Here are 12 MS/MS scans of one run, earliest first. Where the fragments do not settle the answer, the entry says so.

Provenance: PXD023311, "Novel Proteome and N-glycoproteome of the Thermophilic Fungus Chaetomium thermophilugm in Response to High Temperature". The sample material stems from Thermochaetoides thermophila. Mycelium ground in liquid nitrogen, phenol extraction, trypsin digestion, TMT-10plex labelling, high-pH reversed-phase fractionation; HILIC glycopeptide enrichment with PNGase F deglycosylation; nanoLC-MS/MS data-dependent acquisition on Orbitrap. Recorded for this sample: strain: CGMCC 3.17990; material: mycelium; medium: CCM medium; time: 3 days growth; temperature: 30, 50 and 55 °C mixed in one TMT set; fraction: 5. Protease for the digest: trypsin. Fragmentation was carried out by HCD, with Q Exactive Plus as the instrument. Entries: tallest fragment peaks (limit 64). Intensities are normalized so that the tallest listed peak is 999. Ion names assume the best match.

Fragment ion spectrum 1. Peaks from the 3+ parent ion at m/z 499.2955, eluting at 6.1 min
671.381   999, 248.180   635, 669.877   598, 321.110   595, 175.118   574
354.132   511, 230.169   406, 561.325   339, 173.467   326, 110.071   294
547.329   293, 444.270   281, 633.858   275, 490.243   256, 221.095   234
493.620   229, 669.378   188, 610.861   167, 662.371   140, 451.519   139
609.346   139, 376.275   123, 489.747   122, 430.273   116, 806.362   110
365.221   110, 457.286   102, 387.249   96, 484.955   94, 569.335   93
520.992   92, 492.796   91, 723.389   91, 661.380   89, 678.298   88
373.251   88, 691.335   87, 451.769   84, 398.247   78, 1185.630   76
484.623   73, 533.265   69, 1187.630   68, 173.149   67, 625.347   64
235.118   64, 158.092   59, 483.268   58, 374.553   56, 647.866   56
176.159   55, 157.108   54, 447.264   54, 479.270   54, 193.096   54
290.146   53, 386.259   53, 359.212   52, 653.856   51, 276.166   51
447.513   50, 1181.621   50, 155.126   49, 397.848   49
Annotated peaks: {"y1": 175.118, "y2": 276.166, "y5": 609.346, "y6": 723.389, "b2^2+": 387.249, "b3^2+": 444.270, "b4^2+": 492.796, "b5^2+": 561.325, "b6^2+": 610.861, "b7^2+": 661.380, "y1-H2O": 157.108, "y1-NH3": 158.092, "p-NH3^3+": 493.620, "imm(H)": 110.071, "intact tag": 230.169}
Proposed peptide: (+229.16)-E(+57.02)K(+229.16)NPHVTR (70%)

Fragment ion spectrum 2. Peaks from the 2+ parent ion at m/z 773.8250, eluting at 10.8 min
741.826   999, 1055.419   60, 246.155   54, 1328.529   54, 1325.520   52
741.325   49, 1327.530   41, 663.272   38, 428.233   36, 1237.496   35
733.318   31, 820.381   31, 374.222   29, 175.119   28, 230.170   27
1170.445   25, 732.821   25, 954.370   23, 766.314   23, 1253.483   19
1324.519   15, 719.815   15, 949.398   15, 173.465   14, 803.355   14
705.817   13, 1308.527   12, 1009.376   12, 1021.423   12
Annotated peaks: {"y1": 175.119, "y2": 246.155, "y7": 954.370, "y8": 1055.419, "y9": 1170.445, "y5-NH3": 663.272, "b2-CH4SO": 428.233, "b5-CH4SO": 803.355, "b6-CH4SO": 1021.423, "b8-CH4SO": 1237.496, "b9-CH4SO": 1308.527, "p-CH4SO^2+": 741.826, "intact tag": 230.170}
Proposed peptide: (+229.16)-M(+15.99)DTC(+57.02)NW(+31.99)SEAR (40%)

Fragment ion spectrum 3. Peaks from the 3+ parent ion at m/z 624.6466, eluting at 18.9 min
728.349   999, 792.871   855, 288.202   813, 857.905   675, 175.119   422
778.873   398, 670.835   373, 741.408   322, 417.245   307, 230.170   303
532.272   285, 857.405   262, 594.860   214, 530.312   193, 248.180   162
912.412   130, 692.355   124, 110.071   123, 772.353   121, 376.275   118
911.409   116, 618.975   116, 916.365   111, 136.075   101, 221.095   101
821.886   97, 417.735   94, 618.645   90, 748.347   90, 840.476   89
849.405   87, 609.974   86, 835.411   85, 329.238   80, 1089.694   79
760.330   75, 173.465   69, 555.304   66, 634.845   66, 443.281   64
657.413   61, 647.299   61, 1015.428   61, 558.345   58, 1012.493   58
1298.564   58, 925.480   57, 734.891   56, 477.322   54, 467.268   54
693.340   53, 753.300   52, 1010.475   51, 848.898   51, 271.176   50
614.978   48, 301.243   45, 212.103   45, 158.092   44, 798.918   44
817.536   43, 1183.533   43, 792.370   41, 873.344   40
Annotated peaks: none made
Proposed peptide: not identified

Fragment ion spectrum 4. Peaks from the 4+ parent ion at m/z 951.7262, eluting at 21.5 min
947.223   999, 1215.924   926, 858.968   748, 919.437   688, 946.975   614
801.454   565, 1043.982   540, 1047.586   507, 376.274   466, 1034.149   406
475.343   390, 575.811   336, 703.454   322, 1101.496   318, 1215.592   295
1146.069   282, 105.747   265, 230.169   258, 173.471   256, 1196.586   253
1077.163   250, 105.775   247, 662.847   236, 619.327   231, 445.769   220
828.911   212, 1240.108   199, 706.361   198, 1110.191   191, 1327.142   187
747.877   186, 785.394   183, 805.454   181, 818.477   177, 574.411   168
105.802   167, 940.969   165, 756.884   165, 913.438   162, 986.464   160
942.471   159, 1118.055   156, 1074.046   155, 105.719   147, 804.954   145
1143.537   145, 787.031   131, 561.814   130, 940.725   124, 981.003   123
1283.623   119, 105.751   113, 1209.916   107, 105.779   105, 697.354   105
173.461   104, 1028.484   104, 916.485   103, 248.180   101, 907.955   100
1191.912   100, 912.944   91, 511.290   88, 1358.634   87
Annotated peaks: {"y1": 376.274, "y2": 475.343, "y3": 574.411, "y4": 703.454, "y5": 818.477, "y7": 1047.586, "y12^2+": 801.454, "y13^2+": 858.968, "y14^2+": 916.485, "y15^2+": 981.003, "y16^2+": 1074.046, "y18^2+": 1146.069, "y19^2+": 1196.586, "y20^2+": 1240.108, "y21^2+": 1283.623, "y22^2+": 1327.142, "b4^2+": 445.769, "b5^2+": 511.290, "b6^2+": 575.811, "b7^2+": 619.327, "b8^2+": 662.847, "b9^2+": 706.361, "b10^2+": 756.884, "b11^2+": 785.394, "b12^2+": 828.911, "b14^2+": 986.464, "b15^2+": 1043.982, "b16^2+": 1101.496, "b21^3+": 919.437, "b24^3+": 1034.149, "b25^3+": 1077.163, "b26^3+": 1110.191, "b9-H2O^2+": 697.354, "b10-H2O^2+": 747.877, "b13-H2O^2+": 912.944, "b13-NH3^2+": 913.438, "p-H2O^4+": 946.975, "p-NH3^4+": 947.223, "intact tag": 230.169}
Proposed peptide: (+229.16)-SK(+229.16)SEMESSSTGSWEDDRLGIDTQDEVVK(+229.16) selected as M+1 (99%)

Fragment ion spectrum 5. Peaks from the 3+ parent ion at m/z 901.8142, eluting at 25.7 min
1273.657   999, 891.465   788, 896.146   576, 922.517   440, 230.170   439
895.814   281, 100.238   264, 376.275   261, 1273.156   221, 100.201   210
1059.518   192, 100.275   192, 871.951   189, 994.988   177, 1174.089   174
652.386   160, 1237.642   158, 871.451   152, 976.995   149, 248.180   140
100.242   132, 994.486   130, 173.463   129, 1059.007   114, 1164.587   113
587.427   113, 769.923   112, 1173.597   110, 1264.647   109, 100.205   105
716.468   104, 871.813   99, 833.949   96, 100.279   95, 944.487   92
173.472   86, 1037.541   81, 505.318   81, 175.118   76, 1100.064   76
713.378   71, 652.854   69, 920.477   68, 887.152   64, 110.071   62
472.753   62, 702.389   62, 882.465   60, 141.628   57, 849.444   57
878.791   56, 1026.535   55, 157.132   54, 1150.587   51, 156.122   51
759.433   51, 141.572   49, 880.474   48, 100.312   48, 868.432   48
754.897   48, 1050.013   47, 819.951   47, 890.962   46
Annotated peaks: none made
Proposed peptide: not identified

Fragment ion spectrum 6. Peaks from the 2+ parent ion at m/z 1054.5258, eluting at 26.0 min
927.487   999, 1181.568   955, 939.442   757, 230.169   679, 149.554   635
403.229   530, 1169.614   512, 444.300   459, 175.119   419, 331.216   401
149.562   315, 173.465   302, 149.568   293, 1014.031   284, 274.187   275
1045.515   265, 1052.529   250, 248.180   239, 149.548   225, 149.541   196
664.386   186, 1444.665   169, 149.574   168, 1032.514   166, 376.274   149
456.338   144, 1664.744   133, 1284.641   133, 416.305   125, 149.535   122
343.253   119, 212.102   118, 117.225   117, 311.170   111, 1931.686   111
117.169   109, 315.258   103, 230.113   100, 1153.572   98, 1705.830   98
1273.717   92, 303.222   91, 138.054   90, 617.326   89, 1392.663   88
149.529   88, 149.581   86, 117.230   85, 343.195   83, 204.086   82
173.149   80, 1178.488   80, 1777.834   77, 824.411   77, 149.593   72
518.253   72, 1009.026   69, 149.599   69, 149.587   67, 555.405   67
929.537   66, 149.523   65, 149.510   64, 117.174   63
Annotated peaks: none made
Proposed peptide: unidentified

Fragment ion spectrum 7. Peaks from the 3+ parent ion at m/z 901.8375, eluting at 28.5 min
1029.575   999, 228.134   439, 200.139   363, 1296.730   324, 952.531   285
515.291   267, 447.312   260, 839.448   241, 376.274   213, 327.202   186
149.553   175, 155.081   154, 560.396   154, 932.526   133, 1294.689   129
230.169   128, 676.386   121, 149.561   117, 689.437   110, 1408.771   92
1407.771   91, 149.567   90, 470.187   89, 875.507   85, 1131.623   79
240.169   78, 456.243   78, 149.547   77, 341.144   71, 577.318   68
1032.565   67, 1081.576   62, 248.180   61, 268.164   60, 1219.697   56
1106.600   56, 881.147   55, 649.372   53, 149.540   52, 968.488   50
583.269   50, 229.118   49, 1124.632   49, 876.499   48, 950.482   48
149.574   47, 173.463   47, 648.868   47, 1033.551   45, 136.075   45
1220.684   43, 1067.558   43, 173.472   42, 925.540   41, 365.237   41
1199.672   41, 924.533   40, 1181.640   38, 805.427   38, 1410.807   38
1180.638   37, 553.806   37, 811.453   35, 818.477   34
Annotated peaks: {"y1": 376.274, "y2": 447.312, "y3": 560.396, "y4": 689.437, "y5": 818.477, "y6": 875.507, "y7": 932.526, "y8": 1029.575, "y8^2+": 515.291, "y10": 1199.672, "y11": 1296.730, "y11^2+": 648.868, "b7": 1032.565, "b8": 1131.623, "b9": 1294.689, "b10": 1407.771, "PG internal": 155.081, "LPG internal": 268.164, "PGGE internal": 341.144, "PGGEE internal": 470.187, "PGGEEI internal": 583.269, "imm(Y)": 136.075, "intact tag": 230.169, "y11^2+ M+1": 649.372, "b10 M+1": 1408.771}
Proposed peptide: (+229.16)-GLVE(+57.02)PSYVYLPGIPGGEEIAK(+229.16) (65%)

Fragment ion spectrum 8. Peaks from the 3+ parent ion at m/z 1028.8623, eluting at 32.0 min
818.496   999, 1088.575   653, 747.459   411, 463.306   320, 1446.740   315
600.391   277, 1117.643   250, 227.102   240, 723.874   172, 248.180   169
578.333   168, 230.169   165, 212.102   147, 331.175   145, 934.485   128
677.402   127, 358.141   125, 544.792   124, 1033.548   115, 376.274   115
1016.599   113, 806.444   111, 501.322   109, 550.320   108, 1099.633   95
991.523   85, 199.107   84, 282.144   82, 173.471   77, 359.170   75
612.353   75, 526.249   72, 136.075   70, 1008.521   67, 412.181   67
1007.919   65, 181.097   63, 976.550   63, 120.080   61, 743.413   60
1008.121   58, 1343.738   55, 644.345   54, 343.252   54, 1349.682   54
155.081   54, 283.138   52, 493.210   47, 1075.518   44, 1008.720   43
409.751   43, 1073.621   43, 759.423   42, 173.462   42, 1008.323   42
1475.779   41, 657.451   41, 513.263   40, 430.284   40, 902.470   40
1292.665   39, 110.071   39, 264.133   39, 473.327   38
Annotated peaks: {"y1": 376.274, "y2": 463.306, "y3": 578.333, "y4": 677.402, "y5": 806.444, "y7": 991.523, "y8": 1088.575, "y8^2+": 544.792, "y10": 1292.665, "y11": 1349.682, "y12": 1446.740, "y12^2+": 723.874, "b1": 343.252, "b2": 430.284, "b3": 501.322, "b4": 600.391, "b5": 747.459, "b6": 818.496, "b8": 1016.599, "b9": 1117.643, "b11": 1343.738, "b9-H2O": 1099.633, "a3": 473.327, "PG internal": 155.081, "PT-H2O internal": 181.097, "PT internal": 199.107, "PGG internal": 212.102, "PE internal": 227.102, "PGQ internal": 283.138, "PEM internal": 358.141, "PGGF internal": 359.170, "PGQE internal": 412.181, "PTTPE internal": 526.249, "imm(F)": 120.080, "imm(Y)": 136.075, "intact tag": 230.169}
Proposed peptide: (+229.16)-ISAVFAPTTPEMYPGGFPGQEVDSK(+229.16) selected as M+1 (99%)

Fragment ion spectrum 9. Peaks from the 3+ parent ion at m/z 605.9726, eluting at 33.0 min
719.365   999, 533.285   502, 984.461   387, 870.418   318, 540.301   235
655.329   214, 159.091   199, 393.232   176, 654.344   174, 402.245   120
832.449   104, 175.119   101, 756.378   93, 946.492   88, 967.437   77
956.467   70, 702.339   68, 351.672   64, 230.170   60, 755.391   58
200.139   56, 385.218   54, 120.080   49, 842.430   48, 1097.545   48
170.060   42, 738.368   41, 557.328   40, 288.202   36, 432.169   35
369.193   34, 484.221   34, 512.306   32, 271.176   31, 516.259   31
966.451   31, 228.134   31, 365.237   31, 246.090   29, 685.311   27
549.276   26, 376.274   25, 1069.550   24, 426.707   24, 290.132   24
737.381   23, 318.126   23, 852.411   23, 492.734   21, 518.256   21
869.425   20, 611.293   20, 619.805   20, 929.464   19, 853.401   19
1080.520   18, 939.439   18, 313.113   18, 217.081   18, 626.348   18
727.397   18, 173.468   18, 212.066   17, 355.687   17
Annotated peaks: {"y1": 175.119, "y2": 288.202, "y3": 402.245, "y4": 533.285, "y5": 719.365, "y6": 832.449, "y7": 946.492, "b1": 393.232, "b2": 540.301, "b3": 654.344, "b4": 755.391, "b5": 870.418, "b6": 984.461, "b7": 1097.545, "y2-NH3": 271.176, "y3-NH3": 385.218, "y4-NH3": 516.259, "y5-NH3": 702.339, "y5-NH3^2+": 351.672, "y7-NH3": 929.464, "b4-H2O": 737.381, "b4-NH3": 738.368, "b5-H2O": 852.411, "b6-H2O": 966.451, "b6-NH3": 967.437, "b7-NH3": 1080.520, "a1": 365.237, "a2": 512.306, "a3": 626.348, "a4": 727.397, "a6": 956.467, "a7": 1069.550, "NI-CO internal": 200.139, "TN(+0.98) internal": 217.081, "NI internal": 228.134, "MN internal": 246.090, "WM-CO internal": 290.132, "WM internal": 318.126, "WMN internal": 432.169, "imm(F)": 120.080, "imm(W)": 159.091, "intact tag": 230.170}
Proposed peptide: (+229.16)-YFNTN(+0.98)NIWMNLR (75%); alternatively (+229.16)-YFN(+0.98)TNNIWMNLR (20%)

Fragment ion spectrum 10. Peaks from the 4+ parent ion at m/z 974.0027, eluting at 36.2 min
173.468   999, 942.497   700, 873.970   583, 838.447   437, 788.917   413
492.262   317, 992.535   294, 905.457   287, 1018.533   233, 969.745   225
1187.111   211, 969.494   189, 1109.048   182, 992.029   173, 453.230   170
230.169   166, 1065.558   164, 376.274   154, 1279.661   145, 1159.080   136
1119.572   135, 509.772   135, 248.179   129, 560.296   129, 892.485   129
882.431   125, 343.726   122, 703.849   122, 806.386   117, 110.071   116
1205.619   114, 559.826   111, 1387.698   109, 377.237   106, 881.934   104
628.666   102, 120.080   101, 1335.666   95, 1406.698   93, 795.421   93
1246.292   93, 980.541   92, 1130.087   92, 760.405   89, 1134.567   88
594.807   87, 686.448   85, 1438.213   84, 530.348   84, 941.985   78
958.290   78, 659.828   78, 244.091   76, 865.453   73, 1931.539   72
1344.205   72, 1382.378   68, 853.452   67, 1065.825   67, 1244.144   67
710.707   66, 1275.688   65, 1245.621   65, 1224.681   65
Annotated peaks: {"y1": 376.274, "y3": 530.348, "y4": 686.448, "y4^2+": 343.726, "y8^2+": 559.826, "y12^2+": 760.405, "y13^2+": 788.917, "y14^2+": 838.447, "y15^2+": 873.970, "y16^2+": 942.497, "y16^3+": 628.666, "y17^2+": 992.029, "y18^2+": 1065.558, "y18^3+": 710.707, "y19^2+": 1130.087, "b1": 377.237, "b2": 492.262, "b6": 806.386, "b7": 905.457, "b8": 1018.533, "b9": 1119.572, "b11": 1335.666, "b12": 1406.698, "b19^2+": 1109.048, "b21^2+": 1187.111, "y15-NH3^2+": 865.453, "p-NH3^4+": 969.494, "NE internal": 244.091, "imm(H)": 110.071, "imm(F)": 120.080, "intact tag": 230.169, "p-NH3^4+ M+1": 969.745, "y17^2+ M+1": 992.535}
Proposed peptide: (+229.16)-FDGGEAVITSEAINEFVHAVGNTGEAFVDRPGK(+229.16) selected as M+1 (90%); alternatively (+229.16)-FDGGEAVITSEAIN(+0.98)EFVHAVGNTGEAFVDRPGK(+229.16) (10%)

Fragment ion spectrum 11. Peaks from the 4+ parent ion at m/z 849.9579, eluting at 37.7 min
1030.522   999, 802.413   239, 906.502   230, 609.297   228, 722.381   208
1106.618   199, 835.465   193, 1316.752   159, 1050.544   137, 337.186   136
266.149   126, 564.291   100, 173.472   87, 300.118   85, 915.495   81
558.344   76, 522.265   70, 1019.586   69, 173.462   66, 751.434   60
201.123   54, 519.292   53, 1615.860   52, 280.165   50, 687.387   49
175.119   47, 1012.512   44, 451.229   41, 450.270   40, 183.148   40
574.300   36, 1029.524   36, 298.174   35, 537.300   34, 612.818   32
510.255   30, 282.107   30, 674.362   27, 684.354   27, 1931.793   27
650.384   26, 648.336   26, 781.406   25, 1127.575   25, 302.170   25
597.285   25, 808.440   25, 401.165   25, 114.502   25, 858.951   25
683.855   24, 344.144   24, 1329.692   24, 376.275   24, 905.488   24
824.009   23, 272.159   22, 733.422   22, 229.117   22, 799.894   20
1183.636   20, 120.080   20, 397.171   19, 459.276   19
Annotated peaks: {"y1": 175.119, "y3": 451.229, "y4": 522.265, "y5": 609.297, "y6": 722.381, "y7": 835.465, "y8": 906.502, "y9": 1019.586, "y10": 1106.618, "y12": 1316.752, "y15": 1615.860, "y15^2+": 808.440, "b3": 459.276, "b4": 558.344, "b5": 687.387, "b6": 802.413, "b7": 915.495, "b8": 1030.522, "b9": 1127.575, "b8-H2O": 1012.512, "TV internal": 201.123, "VE internal": 229.117, "PPA internal": 266.149, "ATV internal": 272.159, "PIS-H2O internal": 280.165, "PSD-H2O internal": 282.107, "PIS internal": 298.174, "PSD internal": 300.118, "SLT internal": 302.170, "PPAA internal": 337.186, "VED internal": 344.144, "PSDP internal": 397.171, "TPSD internal": 401.165, "PPAAL internal": 450.270, "PSDPI internal": 510.255, "PPAALS internal": 537.300, "PSDPIS internal": 597.285, "imm(F)": 120.080}
Proposed peptide: (+229.16)-GATVEDLDPPAALSLTPSDPISLALLSAFER selected as M+1 (99%)

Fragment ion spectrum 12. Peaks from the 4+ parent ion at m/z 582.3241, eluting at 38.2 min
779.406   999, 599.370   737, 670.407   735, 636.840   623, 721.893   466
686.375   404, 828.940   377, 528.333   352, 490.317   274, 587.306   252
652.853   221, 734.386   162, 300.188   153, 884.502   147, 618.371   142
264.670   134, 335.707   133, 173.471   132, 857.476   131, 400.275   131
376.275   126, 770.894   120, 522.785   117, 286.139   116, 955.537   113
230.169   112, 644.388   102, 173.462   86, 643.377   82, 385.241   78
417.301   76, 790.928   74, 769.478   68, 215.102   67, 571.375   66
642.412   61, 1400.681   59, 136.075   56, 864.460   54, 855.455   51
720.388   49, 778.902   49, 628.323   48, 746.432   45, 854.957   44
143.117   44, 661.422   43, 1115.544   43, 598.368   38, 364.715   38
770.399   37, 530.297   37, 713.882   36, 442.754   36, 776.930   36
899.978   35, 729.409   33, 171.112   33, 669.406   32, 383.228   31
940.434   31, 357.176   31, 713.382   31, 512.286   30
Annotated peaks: {"y1": 376.275, "y2": 490.317, "y3": 618.371, "y4": 746.432, "y7^2+": 587.306, "y8^2+": 636.840, "y9^2+": 686.375, "y10^2+": 721.893, "y11^2+": 779.406, "y12^2+": 828.940, "y13^2+": 864.460, "y14^2+": 899.978, "b2": 400.275, "b3": 528.333, "b4": 599.370, "b5": 670.407, "b6": 769.478, "b7": 884.502, "b8": 955.537, "y4-NH3": 729.409, "y8-NH3^2+": 628.323, "y10-NH3^2+": 713.382, "y11-H2O^2+": 770.399, "y11-NH3^2+": 770.894, "y13-H2O^2+": 855.455, "a4": 571.375, "a5": 642.412, "AV-CO internal": 143.117, "AV internal": 171.112, "VD internal": 215.102, "AVD internal": 286.139, "AAVD internal": 357.176, "imm(Y)": 136.075, "intact tag": 230.169, "y10-NH3^2+ M+1": 713.882}
Proposed peptide: (+229.16)-GIQAAVDAVVEYLQQNK(+229.16), carrying a sodium ion in place of a proton (+21.982 Da) at an undetermined site (90%)